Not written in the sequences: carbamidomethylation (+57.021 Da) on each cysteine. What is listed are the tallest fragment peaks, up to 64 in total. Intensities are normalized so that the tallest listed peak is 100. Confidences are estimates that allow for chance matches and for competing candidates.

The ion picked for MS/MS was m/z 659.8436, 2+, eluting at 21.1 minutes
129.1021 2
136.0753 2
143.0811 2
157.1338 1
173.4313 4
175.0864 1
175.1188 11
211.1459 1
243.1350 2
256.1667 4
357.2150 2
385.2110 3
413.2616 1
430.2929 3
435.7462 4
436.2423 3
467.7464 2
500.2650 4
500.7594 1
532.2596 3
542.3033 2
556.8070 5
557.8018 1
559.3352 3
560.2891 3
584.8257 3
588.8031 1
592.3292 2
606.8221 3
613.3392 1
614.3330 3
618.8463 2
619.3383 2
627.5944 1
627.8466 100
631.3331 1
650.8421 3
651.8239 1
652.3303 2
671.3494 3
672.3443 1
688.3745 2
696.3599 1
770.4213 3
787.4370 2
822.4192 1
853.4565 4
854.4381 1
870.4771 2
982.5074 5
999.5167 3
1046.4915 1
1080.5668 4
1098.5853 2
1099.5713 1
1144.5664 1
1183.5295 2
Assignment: AAIEM[+15.9949]VEEVRR (prob. 0.99)
PTMs: oxidation on M5; Molecular formula: C54H95N17O19S; Intensity explained: 74%; Bond coverage: 8 of 10; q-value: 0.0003; Protein: Putative K(+)-stimulated pyrophosphate-energized sodium pump (hppA, Q8RHJ2); Location: 518-528; Precursor neutral mass: 1317.673 Da
Ions assigned: 175.1188 is y1; 430.2929 is y3; 559.3352 is y4; 688.3745 is y5; 787.4370 is y6; 467.7464 is y7^2; 532.2596 is y8^2; 588.8031 is y9^2; 143.0811 is b2; 256.1667 is b3; 385.2110 is b4; 1144.5664 is b10; 413.2616 is y3-NH3; 542.3033 is y4-NH3; 671.3494 is y5-NH3; 770.4213 is y6-NH3; 870.4771 is y7-CH4SO; 435.7462 is y7-CH4SO^2; 999.5167 is y8-CH4SO; 1046.4915 is y8-NH3; 500.2650 is y8-CH4SO^2; 556.8070 is y9-CH4SO^2; 696.3599 is b7-CH4SO; 1080.5668 is b10-CH4SO; 357.2150 is a4; 627.8466 is precursor-CH4SO^2; 650.8421 is precursor-H2O^2

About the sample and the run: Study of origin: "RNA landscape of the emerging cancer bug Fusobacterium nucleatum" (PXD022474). Sample organism: Fusobacterium nucleatum subsp. nucleatum ATCC 23726. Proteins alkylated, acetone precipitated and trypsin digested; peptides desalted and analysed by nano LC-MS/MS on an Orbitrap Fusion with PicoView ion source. Experimental condition: strain: ATCC 23726. Protein digestion was performed with trypsin. Spectra were acquired by HCD fragmentation; the instrument was Orbitrap Fusion.